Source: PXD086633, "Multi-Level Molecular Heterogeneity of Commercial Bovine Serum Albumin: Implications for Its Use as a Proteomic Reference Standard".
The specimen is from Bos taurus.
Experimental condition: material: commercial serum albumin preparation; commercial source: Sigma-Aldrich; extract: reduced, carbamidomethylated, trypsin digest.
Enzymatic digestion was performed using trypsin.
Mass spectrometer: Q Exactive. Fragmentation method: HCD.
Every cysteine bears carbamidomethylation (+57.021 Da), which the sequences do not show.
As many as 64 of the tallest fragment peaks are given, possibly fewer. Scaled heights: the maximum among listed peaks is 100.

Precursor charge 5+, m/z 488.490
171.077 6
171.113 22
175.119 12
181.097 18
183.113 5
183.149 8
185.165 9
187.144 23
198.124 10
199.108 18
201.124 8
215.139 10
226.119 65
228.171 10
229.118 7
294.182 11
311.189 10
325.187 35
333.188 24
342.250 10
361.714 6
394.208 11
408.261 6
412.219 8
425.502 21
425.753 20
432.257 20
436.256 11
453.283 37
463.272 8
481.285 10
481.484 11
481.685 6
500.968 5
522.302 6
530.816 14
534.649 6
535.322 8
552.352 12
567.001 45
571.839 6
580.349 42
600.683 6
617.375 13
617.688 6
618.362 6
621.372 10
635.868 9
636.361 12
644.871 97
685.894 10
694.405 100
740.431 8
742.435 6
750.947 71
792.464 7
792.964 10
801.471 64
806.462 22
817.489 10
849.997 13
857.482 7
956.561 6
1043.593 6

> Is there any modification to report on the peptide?
No, there is none to report.

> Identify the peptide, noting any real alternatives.
KVPQVSTPTLVEVSRSLGKVGTR
Match confidence: high, 99%

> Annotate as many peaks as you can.
y1 (175.119) | y3 (333.188) | y4 (432.257) | y6 (617.375) | y8 (817.489) | y10++ (530.816) | y11++ (580.349) | y12++ (644.871) | y13++ (694.405) | y13+++ (463.272) | y14++ (750.947) | y14+++ (500.968) | y15++ (801.471) | y15+++ (534.649) | y16++ (849.997) | y16+++ (567.001) | y17+++ (600.683) | b2 (228.171) | b4 (453.283) | b5 (552.352) | b7 (740.431) | y9-NH3 (956.561) | y10-NH3 (1043.593) | y10-NH3++ (522.302) | y11-NH3++ (571.839) | y12-H2O++ (635.868) | y12-NH3++ (636.361) | y13-NH3++ (685.894) | y14-NH3++ (742.435) | y15-H2O++ (792.464) | y15-NH3++ (792.964) | b4-NH3 (436.256) | b5-NH3 (535.322) | b6-H2O (621.372) | b6-H2O++ (311.189) | b7-H2O++ (361.714) | internal LG (171.113) | internal TP-H2O (181.097) | internal SL-H2O (183.113) | internal TL-CO (187.144) | internal PQ-CO (198.124) | internal TP (199.108) | internal SL (201.124) | internal TL (215.139) | internal PQ (226.119) | internal VE (229.118) | internal VPQ (325.187) | internal PQVS (412.219)

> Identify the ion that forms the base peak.
Assignment for m/z 694.405: y13++, i.e. the last 13 residues (VEVSRSLGKVGTR), charge 2+.

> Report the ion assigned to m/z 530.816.
The m/z 530.816 peak is y10++, meaning the last 10 residues (SRSLGKVGTR), charge 2+.

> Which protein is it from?
Albumin (ALB, P02769), residues 437 to 459.

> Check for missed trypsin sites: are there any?
3 left uncut: after K1, R15 and K19.